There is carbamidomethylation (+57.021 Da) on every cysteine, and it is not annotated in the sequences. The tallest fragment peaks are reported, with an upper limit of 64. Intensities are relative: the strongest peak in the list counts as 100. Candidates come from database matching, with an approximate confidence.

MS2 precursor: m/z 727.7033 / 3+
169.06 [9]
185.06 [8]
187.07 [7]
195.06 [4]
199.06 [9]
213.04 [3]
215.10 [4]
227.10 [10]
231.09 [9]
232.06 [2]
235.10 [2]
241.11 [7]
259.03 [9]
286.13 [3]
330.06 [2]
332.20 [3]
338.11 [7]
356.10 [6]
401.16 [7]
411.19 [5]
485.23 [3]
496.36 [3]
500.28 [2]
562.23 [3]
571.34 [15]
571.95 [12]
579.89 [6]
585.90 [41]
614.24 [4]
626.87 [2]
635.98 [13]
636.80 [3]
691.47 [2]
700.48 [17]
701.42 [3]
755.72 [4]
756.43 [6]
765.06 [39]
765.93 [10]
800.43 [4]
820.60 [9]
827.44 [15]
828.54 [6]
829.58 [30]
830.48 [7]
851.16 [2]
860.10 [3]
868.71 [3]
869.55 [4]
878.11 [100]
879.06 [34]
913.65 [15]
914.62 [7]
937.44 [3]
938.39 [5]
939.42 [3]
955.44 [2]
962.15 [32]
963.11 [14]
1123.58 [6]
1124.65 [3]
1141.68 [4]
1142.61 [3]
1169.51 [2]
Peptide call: EEPAPEEEEPLLLQR(+10.01)PER(+10.01)
Confidence: near certain, 99%
Mods: a heavy SILAC label on R15 and a heavy SILAC label on R18
Elemental formula: C81[13C]12H149N17[15N]8O34
Calculated mass: 2180.0864 Da
Precursor mass error: +0.8 ppm
Matched intensity: 60%
Protein match: U3 small nucleolar RNA-associated protein 14 homolog A (UTP14A, Q9BVJ6)
Residues: 490-507
Taxon: Homo sapiens
Fragment matches: 878.11 [y14(2+)] | 585.90 [y14(3+)] | 765.06 [y12(2+)] | 962.15 [y16(2+)] | 829.58 [y13(2+)] | 700.48 [y11(2+)] | 913.65 [y15(2+) or y7-H2O] | 571.34 [y9(2+)] | 635.98 [y10(2+)] | 820.60 [y13-H2O(2+)] | 231.09 [a2] | 259.03 [b2] | 185.06 [y1] | 241.11 [b2-H2O] | 338.11 [b3-H2O] | 356.10 [b3] | 411.19 [y3] | 1141.68 [y9] | 800.43 [y6-H2O] | 1142.61 [y9 M+1]

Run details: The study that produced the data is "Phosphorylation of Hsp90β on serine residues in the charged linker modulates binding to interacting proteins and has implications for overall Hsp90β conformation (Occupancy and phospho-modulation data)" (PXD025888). The sample is from Homo sapiens. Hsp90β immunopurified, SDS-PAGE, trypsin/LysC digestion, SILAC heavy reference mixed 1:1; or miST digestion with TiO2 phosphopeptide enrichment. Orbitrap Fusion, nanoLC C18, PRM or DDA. Acquisition was done on Orbitrap Fusion. Low-resolution MS/MS; allow 0.5 m/z on fragment masses.